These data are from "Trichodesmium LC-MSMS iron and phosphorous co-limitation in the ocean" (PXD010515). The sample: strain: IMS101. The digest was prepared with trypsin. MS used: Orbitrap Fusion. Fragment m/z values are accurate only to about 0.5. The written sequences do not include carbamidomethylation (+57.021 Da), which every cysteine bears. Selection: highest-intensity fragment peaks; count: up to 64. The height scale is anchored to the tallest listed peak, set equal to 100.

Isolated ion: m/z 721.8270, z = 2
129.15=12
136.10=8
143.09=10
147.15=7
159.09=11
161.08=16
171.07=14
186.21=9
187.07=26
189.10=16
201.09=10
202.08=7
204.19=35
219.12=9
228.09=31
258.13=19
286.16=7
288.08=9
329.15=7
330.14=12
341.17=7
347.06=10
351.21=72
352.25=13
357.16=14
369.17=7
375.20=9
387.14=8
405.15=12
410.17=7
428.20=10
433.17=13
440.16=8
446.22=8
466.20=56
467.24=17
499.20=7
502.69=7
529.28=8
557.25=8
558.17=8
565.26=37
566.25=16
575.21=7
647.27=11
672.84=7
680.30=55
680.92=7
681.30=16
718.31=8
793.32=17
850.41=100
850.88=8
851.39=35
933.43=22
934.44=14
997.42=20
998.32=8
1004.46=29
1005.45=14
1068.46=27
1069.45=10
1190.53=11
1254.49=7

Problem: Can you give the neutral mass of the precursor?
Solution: Mass (neutral) 1441.639 Da, computed as (m/z − 1.00728) × 2.

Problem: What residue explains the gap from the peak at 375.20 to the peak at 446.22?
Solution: They sit 71.02 apart, and that matches alanine (A) (residue mass 71.04).

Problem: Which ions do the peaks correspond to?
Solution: 147.15 is y1 +K | 204.19 is y2 +G | 351.21 is y3 +F | 466.20 is y4 +D | 565.26 is y5 +V | 680.30 is y6 +D | 793.32 is y7 +I | 850.41 is y8 +G | 997.42 is y9 +M[Oxidation] | 499.20 is y9++ | 1068.46 is y10 +A | 1254.49 is y12 +GE | 189.10 is b2 +ST | 375.20 is b4 +GE | 446.22 is b5 +A | 129.15 is y1-H2O | 187.07 is y2-NH3 | 171.07 is b2-H2O | 228.09 is b3-H2O | 357.16 is b4-H2O | 428.20 is b5-H2O | 575.21 is b6-H2O | 161.08 is a2 | 347.06 is a4 | 352.25 is y3 M+1 | 467.24 is y4 M+1 | 566.25 is y5 M+1 | 998.32 is y9 M+1 | 1069.45 is y10 M+1

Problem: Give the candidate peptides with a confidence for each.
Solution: STGEAM[Oxidation]GIDVDFGK, 99%

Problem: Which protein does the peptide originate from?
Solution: Carbamoyl phosphate synthase large chain (carB, Q110M4), residues 918 to 931.